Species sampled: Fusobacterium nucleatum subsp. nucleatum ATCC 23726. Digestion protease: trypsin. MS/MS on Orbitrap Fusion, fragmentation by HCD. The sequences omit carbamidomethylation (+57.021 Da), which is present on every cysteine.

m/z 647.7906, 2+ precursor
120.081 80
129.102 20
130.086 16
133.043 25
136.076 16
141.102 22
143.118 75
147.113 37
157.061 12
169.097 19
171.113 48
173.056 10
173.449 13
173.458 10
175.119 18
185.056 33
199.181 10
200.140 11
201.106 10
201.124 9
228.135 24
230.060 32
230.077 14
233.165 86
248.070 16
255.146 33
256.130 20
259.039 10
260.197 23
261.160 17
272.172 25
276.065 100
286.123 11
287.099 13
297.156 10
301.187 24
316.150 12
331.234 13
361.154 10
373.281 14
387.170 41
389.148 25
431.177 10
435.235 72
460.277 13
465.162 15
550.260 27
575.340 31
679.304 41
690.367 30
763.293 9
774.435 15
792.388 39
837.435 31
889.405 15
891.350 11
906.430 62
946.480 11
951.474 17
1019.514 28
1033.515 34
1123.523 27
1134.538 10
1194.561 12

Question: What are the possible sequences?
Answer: CDINLEDYPR 99%

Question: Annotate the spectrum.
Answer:
276.07  b2
435.24  y3
906.43  y7
679.30  y5
792.39  y6
255.15  y2-17
1019.51  y8
550.26  y4
389.15  b3
272.17  y2
133.04  a1
175.12  y1
136.08  imm Y
248.07  a2
889.41  y7-17
1134.54  y9
361.15  a3

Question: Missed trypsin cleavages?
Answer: None present.